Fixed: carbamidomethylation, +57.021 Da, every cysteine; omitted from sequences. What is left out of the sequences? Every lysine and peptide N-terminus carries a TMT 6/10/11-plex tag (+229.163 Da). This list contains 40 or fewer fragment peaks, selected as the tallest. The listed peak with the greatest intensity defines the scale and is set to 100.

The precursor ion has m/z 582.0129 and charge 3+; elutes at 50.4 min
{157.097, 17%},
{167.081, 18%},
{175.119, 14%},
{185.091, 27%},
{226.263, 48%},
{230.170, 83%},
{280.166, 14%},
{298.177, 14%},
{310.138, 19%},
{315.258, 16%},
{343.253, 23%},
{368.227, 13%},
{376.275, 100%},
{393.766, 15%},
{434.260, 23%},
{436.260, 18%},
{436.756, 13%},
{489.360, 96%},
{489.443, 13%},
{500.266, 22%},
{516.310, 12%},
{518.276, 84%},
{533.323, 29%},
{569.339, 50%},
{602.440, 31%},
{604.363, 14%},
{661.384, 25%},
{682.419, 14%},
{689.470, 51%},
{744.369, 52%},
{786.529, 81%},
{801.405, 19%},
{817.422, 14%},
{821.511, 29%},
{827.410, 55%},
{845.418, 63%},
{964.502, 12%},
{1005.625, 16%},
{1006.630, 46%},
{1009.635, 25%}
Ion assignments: [(157.10, "internal SP-CO"), (167.08, "internal SP-H2O"), (185.09, "internal SP"), (230.17, "cleaved tag"), (280.17, "internal LPS-H2O"), (298.18, "internal LPS"), (376.28, "y1"), (393.77, "y5 2+"), (489.36, "y2"), (500.27, "b4-H2O"), (518.28, "b4"), (602.44, "y3"), (689.47, "y4"), (744.37, "b6"), (786.53, "y5"), (817.42, "a7"), (827.41, "b7-H2O"), (845.42, "b7")]
Sequence: GGSSPETLPSLLK
Chance of being right: 99%
Chemical formula: C72[13C]8H136N16[15N]2O24
Monoisotopic mass: 1743.0184 Da
Matched intensity: 63%
Bond coverage: 8 of 12
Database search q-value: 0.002
Protein: Microtubule-actin cross-linking factor 1, isoforms 1/2/3/4/5 (MACF1, Q9UPN3)
Location: 3911-3923
Precursor neutral mass: 1743.017 Da

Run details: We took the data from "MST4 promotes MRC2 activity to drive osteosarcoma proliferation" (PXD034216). The analysed material came from Homo sapiens. Sample conditions: strain: SaOS-2; material: osteosarcoma cells; tmt mix: MST4 overexpression and empty vector control, three replicates each. Peptides were produced with trypsin as the protease. Acquired on Orbitrap Fusion with HCD.